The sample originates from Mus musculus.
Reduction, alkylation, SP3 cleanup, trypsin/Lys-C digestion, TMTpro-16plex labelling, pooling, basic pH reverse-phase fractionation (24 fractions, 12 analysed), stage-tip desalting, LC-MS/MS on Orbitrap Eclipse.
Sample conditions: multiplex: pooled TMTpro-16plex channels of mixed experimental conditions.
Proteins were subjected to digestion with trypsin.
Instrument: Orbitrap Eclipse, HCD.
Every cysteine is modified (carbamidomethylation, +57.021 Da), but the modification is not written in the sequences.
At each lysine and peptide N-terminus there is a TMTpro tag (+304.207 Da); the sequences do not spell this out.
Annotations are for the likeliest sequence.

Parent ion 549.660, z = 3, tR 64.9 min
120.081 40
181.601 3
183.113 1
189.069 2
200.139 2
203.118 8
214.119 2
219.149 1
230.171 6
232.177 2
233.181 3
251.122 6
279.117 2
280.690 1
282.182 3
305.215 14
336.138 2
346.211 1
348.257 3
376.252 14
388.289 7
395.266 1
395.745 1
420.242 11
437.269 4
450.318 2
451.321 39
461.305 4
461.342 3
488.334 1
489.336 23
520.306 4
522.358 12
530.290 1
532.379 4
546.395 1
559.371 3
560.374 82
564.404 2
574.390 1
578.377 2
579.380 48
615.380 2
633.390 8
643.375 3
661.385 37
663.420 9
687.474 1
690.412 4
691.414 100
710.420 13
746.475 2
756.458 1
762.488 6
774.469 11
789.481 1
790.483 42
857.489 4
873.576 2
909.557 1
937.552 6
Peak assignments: 120.081 [imm. F], 189.069 [internal-MG], 251.122 [internal-FM-CO], 279.117 [internal-FM], 305.215 [cleaved tag], 336.138 [internal-FMG], 348.257 [a1], 376.252 [b1], 451.321 [y1], 461.342 [a2], 489.336 [b2], 522.358 [y2], 532.379 [a3], 560.374 [b3], 579.380 [y3], 663.420 [a4], 691.414 [b4], 710.420 [y4], 762.488 [a5], 790.483 [b5], 857.489 [y5], 909.557 [a6], 937.552 [b6]
First choice: ALAMVFMGAK
Chance of being right: 0.99
Lower-ranked matches: -
PTMs: only the fixed ones
Chemical formula: C63[13C]14H129N13[15N]4O17S2
Calculated mass: 1645.9545 Da
Matched intensity: 76%
Backbone bonds with an ion: 9 of 9
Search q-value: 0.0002